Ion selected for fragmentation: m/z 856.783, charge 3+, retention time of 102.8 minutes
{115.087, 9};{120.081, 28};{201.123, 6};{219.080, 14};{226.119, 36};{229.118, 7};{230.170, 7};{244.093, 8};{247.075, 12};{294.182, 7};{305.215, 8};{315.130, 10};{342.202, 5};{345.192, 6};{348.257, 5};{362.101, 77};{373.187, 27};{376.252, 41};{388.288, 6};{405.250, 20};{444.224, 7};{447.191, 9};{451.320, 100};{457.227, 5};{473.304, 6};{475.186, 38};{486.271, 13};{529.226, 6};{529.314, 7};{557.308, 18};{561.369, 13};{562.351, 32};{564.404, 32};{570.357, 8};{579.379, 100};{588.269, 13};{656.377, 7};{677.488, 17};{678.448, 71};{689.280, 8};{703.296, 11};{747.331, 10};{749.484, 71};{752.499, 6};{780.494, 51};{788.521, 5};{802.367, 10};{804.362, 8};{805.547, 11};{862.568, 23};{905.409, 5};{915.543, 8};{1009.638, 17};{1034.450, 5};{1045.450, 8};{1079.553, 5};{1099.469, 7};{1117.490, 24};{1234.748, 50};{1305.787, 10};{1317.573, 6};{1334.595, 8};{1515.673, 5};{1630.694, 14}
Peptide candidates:
* DMDLIDVNEAFAPQFLAVQK[+304.2071] (confidence 0.99)
Theoretical neutral mass: 2567.3266 Da
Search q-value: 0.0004
Protein match: 3-ketoacyl-CoA thiolase, mitochondrial (Acaa2, P13437)
Precursor neutral mass: 2567.327 Da
Residues the ladder does not order: D1-M2, N8-E9, A10-F11, P13-Q14
Fragment assignments: 120.081 -> immonium F, 201.123 -> int DL-28, 219.080 -> a2, 226.119 -> int PQ, 229.118 -> int DL, 244.093 -> int NE, 247.075 -> b2, 305.215 -> cleaved tag, 315.130 -> int NEA, 342.202 -> int DLI, 362.101 -> b3, 373.187 -> int PQF, 444.224 -> int FAPQ, 447.191 -> a4, 451.320 -> y1, 457.227 -> int DLID, 475.186 -> b4, 486.271 -> int PQFL, 557.308 -> int PQFLA, 561.369 -> y2-18, 562.351 -> y2-17, 579.379 -> y2, 588.269 -> b5, 656.377 -> int PQFLAV, 678.448 -> y3, 703.296 -> b6, 749.484 -> y4, 802.367 -> b7, 862.568 -> y5, 1009.638 -> y6, 1045.450 -> b9, 1099.469 -> b10-17, 1234.748 -> y8, 1305.787 -> y9, 1317.573 -> b12-17, 1334.595 -> b12

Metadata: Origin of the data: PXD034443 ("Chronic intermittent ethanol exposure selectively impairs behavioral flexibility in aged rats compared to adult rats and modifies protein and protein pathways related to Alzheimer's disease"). This sample is of Rattus norvegicus origin. Digestion: trypsin. The mass spectrometer was Q Exactive HF.